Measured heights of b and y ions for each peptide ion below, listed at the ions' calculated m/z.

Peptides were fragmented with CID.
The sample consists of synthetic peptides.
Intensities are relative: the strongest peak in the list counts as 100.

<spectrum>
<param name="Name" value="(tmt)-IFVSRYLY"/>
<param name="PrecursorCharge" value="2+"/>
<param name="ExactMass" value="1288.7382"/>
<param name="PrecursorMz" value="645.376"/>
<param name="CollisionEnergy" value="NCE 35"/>
<moz>295.165 343.254 416.766 458.229 474.253 490.323 498.297 554.839 589.391 614.330 676.423 701.362 800.430 832.524 947.499 995.588 1108.672</moz>
<I>6 32 77 2 1 25 46 100 41 4 8 15 19 4 100 3 4</I>
<annotation>"y2" "b1" "b5++" "y3" "y7++" "b2" "b6++" "b7++" "b3" "y4" "b4" "y5" "y6" "b5" "y7" "b6" "b7"</annotation>
</spectrum>

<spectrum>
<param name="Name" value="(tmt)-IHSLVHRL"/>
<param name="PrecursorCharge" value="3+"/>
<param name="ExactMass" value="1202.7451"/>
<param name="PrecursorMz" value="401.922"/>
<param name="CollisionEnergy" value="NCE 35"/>
<moz>132.102 213.135 240.660 262.669 284.176 288.203 319.211 340.718 343.254 362.727 390.252 425.262 431.256 458.782 480.313 524.330 536.833 567.345 637.414 680.429 724.446 779.498</moz>
<I>7 8 26 13 49 11 9 53 26 64 51 63 1 8 50 100 33 17 17 7 8 3</I>
<annotation>"y1" "y3++" "b2++" "y4++" "b3++" "y2" "y5++" "b4++" "b1" "y6++" "b5++" "y3" "y7++" "b6++" "b2" "y4" "b7++" "b3" "y5" "b4" "y6" "b5"</annotation>
</spectrum>

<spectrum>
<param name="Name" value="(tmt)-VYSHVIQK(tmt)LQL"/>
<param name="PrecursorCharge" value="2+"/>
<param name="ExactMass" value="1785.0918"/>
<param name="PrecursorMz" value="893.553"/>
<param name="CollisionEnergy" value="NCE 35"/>
<moz>329.239 492.302 579.334 604.390 707.435 716.393 729.438 730.502 763.977 815.461 828.006 858.561 928.545 971.645 1056.604 1070.714 1207.772 1294.804 1457.868</moz>
<I>11 13 12 2 56 23 3 16 74 41 100 20 15 33 10 16 13 13 14</I>
<annotation>"b1" "b2" "b3" "y8++" "b8++" "b4" "y10++" "y4" "b9++" "b5" "b10++" "y5" "b6" "y6" "b7" "y7" "y8" "y9" "y10"</annotation>
</spectrum>

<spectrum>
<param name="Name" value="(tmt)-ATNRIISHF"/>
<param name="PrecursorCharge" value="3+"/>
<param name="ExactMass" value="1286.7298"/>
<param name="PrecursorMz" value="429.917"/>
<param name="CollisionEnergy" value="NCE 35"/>
<moz>166.086 303.145 336.703 390.177 393.245 402.255 449.787 493.303 503.261 561.833 616.345</moz>
<I>9 2 7 2 4 2 13 58 2 100 2</I>
<annotation>"y1" "y2" "b4++" "y3" "b5++" "b2" "b6++" "b7++" "y4" "b8++" "y5"</annotation>
</spectrum>

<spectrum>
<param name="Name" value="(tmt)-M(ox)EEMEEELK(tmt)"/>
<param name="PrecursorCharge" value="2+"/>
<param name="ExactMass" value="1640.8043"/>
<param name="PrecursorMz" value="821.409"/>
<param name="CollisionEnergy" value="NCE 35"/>
<moz>376.276 377.206 489.360 506.248 618.402 633.310 635.291 747.445 766.331 876.488 895.374 1007.528 1024.417 1136.571 1153.459 1265.613 1266.543</moz>
<I>78 13 100 16 67 1 38 76 22 38 54 76 45 71 68 55 55</I>
<annotation>"y1" "b1" "y2" "b2" "y3" "y8++" "b3" "y4" "b4" "y5" "b5" "y6" "b6" "y7" "b7" "y8" "b8"</annotation>
</spectrum>

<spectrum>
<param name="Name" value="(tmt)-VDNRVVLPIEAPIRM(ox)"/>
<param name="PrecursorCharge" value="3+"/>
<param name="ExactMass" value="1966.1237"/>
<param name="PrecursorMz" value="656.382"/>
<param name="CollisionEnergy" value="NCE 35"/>
<moz>329.239 357.708 407.243 444.266 456.777 471.758 513.319 528.299 532.291 558.308 561.845 603.328 618.387 627.368 682.909 714.410 718.427 732.371 762.440 766.954 819.953 823.496 845.455 901.546 912.546 942.508 1025.630 1055.592 1154.660 1253.729</moz>
<I>4 7 4 78 11 2 22 1 4 1 6 15 9 1 40 2 18 6 100 4 4 12 2 1 2 12 5 2 2 2</I>
<annotation>"b1" "b4++" "b5++" "b2" "b6++" "y8++" "b7++" "y9++" "y4" "b3" "b8++" "y5" "b9++" "y11++" "b10++" "b4" "b11++" "y6" "y13++" "b12++" "y14++" "b13++" "y7" "b14++" "b6" "y8" "b7" "y9" "y10" "y11"</annotation>
</spectrum>

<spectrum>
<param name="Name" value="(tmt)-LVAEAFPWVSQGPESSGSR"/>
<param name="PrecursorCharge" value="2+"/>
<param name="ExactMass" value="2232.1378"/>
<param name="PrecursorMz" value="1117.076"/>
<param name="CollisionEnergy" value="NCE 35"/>
<moz>343.254 442.323 493.237 513.360 642.402 713.440 719.332 776.353 860.508 904.412 945.953 957.561 991.444 1090.512 1143.640 1242.708 1276.592 1329.740 1373.644 1457.799 1514.820 1520.713 1591.750 1720.792 1740.916 1791.830 1827.948 1890.898 1914.980</moz>
<I>8 14 7 10 26 41 3 8 54 3 4 5 28 11 7 13 8 3 100 3 2 29 22 8 4 20 2 10 1</I>
<annotation>"b1" "b2" "y5" "b3" "b4" "b5" "y7" "y8" "b6" "y9" "y18++" "b7" "y10" "y11" "b8" "b9" "y12" "b10" "y13" "b11" "b12" "y14" "y15" "y16" "b14" "y17" "b15" "y18" "b16"</annotation>
</spectrum>

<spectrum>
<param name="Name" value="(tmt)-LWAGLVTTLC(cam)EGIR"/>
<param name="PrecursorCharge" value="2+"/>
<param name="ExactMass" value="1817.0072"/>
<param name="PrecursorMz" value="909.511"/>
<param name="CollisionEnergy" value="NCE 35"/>
<moz>343.254 345.224 474.267 475.242 529.334 581.318 600.371 609.829 634.298 645.348 657.392 738.387 747.382 770.476 848.429 869.545 949.477 970.592 1048.546 1071.640 1161.630 1184.724 1218.651 1289.688 1344.755 1473.797 1475.767 1530.819 1643.903</moz>
<I>68 24 6 3 70 2 53 1 13 1 56 3 21 81 26 69 74 22 62 11 27 9 100 87 6 16 90 6 9</I>
<annotation>"b1" "y3" "y4" "y8++" "b2" "y10++" "b3" "y11++" "y5" "y12++" "b4" "y13++" "y6" "b5" "y7" "b6" "y8" "b7" "y9" "b8" "y10" "b9" "y11" "y12" "b10" "b11" "y13" "b12" "b13"</annotation>
</spectrum>

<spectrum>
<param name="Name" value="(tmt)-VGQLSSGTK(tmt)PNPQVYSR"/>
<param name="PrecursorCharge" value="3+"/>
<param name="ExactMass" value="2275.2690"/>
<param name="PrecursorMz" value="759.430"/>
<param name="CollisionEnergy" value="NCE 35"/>
<moz>329.239 514.319 627.403 658.901 707.427 714.435 738.412 749.394 764.448 781.928 825.444 863.437 877.004 881.986 926.538 946.015 959.536 960.490 974.526 1008.070 1051.586</moz>
<I>2 2 2 11 2 3 100 2 1 2 2 1 2 2 3 1 2 7 9 1 4</I>
<annotation>"b1" "b3" "b4" "b9++" "b10++" "b5" "y11++" "y6" "b11++" "y12++" "y13++" "y7" "b13++" "y14++" "b14++" "y15++" "b8" "y8" "y16++" "b15++" "b16++"</annotation>
</spectrum>

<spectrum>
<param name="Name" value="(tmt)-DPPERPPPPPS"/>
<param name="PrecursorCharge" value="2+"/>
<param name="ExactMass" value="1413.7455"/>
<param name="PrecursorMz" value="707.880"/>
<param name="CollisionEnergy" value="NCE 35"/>
<moz>300.155 345.197 397.208 442.250 487.259 494.261 535.785 539.303 558.306 591.314 606.832 655.359 668.345 747.415 824.446 876.457 973.510 1070.563</moz>
<I>6 76 9 2 2 3 12 1 9 14 13 25 8 4 9 3 4 100</I>
<annotation>"y3" "b1" "y4" "b2" "y9++" "y5" "y10++" "b3" "b8++" "y6" "b9++" "b10++" "b4" "y7" "b5" "y8" "y9" "y10"</annotation>
</spectrum>

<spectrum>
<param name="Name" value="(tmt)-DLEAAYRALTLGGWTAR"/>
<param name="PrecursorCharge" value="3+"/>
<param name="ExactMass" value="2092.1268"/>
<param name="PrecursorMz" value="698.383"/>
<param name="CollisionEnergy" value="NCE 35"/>
<moz>246.156 267.145 345.197 347.204 431.233 458.281 487.775 523.293 524.785 533.283 560.303 587.324 590.305 601.344 616.845 647.326 658.361 667.369 682.875 718.394 723.911 729.398 752.422 753.912 760.410 780.933 818.434 861.458 873.972 874.976 892.461 924.496 960.015 974.542 1045.579 1048.562 1232.684</moz>
<I>2 1 15 2 1 12 2 6 30 8 9 43 10 11 13 40 33 23 44 5 7 31 17 100 22 45 14 34 17 63 13 34 41 18 24 1 1</I>
<annotation>"y2" "y4++" "b1" "y3" "y8++" "b2" "y9++" "y10++" "b7++" "y4" "b8++" "b3" "y5" "y11++" "b9++" "y6" "b4" "b10++" "y12++" "y13++" "b11++" "b5" "b12++" "y14++" "y7" "b13++" "y15++" "y8" "b14++" "y16++" "b6" "b15++" "b16++" "y9" "y10" "b7" "b9"</annotation>
</spectrum>

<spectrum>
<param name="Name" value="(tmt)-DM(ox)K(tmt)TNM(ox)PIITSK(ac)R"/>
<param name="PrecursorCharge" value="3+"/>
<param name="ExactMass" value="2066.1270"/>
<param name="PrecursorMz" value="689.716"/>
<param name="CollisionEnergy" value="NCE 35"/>
<moz>345.197 380.240 425.249 428.766 432.257 475.773 492.233 502.284 533.304 606.312 609.829 646.388 654.838 711.380 759.472 767.922 788.458 818.446 856.525 861.976 947.015 950.538 1003.560 1064.581 1117.603 1211.616 1218.651</moz>
<I>36 6 4 4 8 9 5 5 77 38 1 48 27 29 10 30 11 7 100 29 11 2 9 3 5 1 2</I>
<annotation>"b1" "y6++" "b3++" "y7++" "y3" "b4++" "b2" "y8++" "y4" "b6++" "y10++" "y5" "b7++" "b8++" "y6" "b9++" "y11++" "b10++" "y7" "y12++" "b12++" "b4" "y8" "b5" "y9" "b6" "y10"</annotation>
</spectrum>